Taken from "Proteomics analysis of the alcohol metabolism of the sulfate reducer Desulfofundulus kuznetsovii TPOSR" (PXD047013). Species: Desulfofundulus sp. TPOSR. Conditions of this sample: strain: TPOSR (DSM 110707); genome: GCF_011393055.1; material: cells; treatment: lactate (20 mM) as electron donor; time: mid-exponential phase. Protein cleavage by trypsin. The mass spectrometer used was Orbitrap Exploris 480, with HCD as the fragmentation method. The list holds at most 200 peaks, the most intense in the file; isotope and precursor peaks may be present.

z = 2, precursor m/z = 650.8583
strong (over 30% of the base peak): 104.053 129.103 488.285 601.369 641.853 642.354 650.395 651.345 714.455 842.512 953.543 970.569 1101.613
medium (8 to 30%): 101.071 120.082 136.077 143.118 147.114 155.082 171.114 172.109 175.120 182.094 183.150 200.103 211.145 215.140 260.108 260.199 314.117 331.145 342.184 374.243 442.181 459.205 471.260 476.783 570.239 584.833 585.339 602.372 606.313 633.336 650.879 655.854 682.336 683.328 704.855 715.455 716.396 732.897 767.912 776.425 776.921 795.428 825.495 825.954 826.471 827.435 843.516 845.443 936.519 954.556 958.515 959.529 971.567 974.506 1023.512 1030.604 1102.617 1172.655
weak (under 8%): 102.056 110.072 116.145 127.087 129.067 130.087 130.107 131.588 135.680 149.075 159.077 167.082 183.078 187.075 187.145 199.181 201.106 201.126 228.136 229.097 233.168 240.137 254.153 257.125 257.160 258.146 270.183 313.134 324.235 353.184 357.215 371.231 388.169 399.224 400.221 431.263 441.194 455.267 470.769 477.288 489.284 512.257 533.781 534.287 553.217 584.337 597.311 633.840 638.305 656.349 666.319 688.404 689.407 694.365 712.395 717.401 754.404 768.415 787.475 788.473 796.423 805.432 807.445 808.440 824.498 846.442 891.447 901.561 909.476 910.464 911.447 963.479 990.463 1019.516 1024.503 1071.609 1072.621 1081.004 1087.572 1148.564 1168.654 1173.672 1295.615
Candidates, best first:
* QAMQQLLNNLK - 99%
Share of listed intensity explained: 54%
Cleavages seen: 10 of 10
Protein: Prenylated flavin chaperone LpdD-like domain-containing protein (SAMN02745219_02513, A0A1M6J5A0)
Location: 115-125
Observed mass: 1299.702 Da
Order not fixed by the main ion series: none
Ion assignments: 147.11 = y1; 260.20 = y2; 374.24 = y3; 488.29 = y4; 601.37 = y5; 714.46 = y6; 842.51 = y7; 970.57 = y8; 1101.61 = y9; 1172.66 = y10; 200.10 = b2; 331.15 = b3; 459.21 = b4; 129.10 = y1-H2O; 130.09 = y1-NH3; 357.22 = y3-NH3; 471.26 = y4-NH3; 584.34 = y5-NH3; 825.50 = y7-NH3; 953.54 = y8-NH3; 182.09 = b2-H2O; 183.08 = b2-NH3; 313.13 = b3-H2O; 314.12 = b3-NH3; 441.19 = b4-H2O; 442.18 = b4-NH3; 570.24 = b5-NH3; 682.34 = b6-H2O; 683.33 = b6-NH3; 795.43 = b7-H2O; 909.48 = b8-H2O; 1023.51 = b9-H2O; 101.07 = a1; 172.11 = a2; 641.85 = precursor-H2O(2+); 228.14 = int(LN); 257.13 = int(QQ); 260.11 = int(MQ); 388.17 = int(MQQ); 455.27 = int(LLNN); 104.05 = M immonium; 130.11 = y1-H2O iso1; 201.11 = b2 iso1; 489.28 = y4 iso1; 602.37 = y5 iso1; 642.35 = precursor-H2O(2+) iso1; 715.46 = y6 iso1; 843.52 = y7 iso1; 971.57 = y8 iso1; 1102.62 = y9 iso1
Looks chimeric with: LGVEIVTNAVVGK, 2+, precursor 649.89. Ions: 171.11 = b2; 270.18 = b3; 399.22 = b4; 688.40 = y7; 787.48 = y8; 826.47 = b8